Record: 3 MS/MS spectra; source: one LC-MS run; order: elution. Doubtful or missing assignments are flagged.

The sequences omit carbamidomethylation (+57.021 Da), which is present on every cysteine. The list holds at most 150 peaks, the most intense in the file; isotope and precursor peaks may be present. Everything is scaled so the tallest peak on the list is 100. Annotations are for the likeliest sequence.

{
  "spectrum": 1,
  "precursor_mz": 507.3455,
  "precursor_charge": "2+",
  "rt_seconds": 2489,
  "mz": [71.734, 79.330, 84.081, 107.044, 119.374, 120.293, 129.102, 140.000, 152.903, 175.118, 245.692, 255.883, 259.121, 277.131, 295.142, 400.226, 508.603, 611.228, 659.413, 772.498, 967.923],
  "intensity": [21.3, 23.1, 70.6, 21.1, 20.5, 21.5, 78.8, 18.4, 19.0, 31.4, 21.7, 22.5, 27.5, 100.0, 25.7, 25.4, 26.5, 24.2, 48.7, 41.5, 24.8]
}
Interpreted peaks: 84.081 (immonium K-NH3), 659.413 (y6), 772.498 (y7), 175.118 (y1)
Potential peptides:
* KLLGTKVVR | 90%
Precursor error: +0.7 ppm
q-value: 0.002
Order taken from the database: K1-L2, G4-V8

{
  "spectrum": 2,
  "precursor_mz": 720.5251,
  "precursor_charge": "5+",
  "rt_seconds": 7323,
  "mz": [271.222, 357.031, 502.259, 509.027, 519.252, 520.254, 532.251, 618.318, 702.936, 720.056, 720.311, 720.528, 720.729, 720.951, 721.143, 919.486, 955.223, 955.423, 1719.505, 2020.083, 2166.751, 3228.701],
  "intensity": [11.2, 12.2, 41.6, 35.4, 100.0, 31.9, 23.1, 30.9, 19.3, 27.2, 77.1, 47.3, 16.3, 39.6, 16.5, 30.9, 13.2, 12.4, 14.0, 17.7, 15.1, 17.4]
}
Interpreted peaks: no assignments
Potential peptides: no peptide assigned

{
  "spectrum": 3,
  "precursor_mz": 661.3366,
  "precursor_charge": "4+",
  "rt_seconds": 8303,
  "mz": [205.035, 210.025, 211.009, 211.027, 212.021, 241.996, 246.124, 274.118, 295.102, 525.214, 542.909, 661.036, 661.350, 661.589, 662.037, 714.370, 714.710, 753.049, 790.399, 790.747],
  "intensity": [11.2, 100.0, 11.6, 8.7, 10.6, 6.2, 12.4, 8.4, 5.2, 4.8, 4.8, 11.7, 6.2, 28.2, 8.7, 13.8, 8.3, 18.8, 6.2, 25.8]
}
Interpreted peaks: no assignments
Potential peptides: not identified

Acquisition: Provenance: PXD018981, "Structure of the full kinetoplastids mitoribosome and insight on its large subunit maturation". Species in the dataset: Leishmania tarentolae and Trypanosoma cruzi cruzi. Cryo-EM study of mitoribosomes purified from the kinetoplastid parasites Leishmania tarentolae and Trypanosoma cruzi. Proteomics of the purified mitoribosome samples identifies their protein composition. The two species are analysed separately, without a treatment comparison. The proteins underwent trypsin digestion. Acquired on Q Exactive.